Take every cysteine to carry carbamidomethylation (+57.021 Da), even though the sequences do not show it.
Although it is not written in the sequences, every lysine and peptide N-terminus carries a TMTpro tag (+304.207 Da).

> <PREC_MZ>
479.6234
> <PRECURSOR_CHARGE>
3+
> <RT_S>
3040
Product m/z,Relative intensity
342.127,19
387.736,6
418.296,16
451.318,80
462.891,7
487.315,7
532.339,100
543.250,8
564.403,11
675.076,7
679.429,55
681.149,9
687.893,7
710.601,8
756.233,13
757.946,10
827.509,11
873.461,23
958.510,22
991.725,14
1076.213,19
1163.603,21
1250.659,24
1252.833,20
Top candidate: LNPEDIK
Confidence in the match: 98%
Modifications: only the fixed ones | Monoisotopic mass: 1435.8532 Da | Precursor mass error: -3.3 ppm | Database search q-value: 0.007 | Organism: Homo sapiens | Observed mass: 1435.848 Da | Residues the ladder does not order: P3-E4
Fragment annotation: [(342.127, "internal PED"), (418.296, "b1"), (451.318, "y1"), (532.339, "b2"), (564.403, "y2"), (679.429, "y3"), (873.461, "b5")]

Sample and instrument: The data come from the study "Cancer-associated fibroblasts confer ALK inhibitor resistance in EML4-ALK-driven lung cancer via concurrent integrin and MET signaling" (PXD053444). The sample comes from Homo sapiens. Recorded for this sample: run type: fraction series; extract: whole proteome (no phospho-enrichment); tmt channels: vehicle (DMSO) or ALK inhibitor (AL1), monoculture or coculture with fibroblasts, 4 replicates each; fraction: 14. The enzyme used for digestion was trypsin. Instrument: Q Exactive.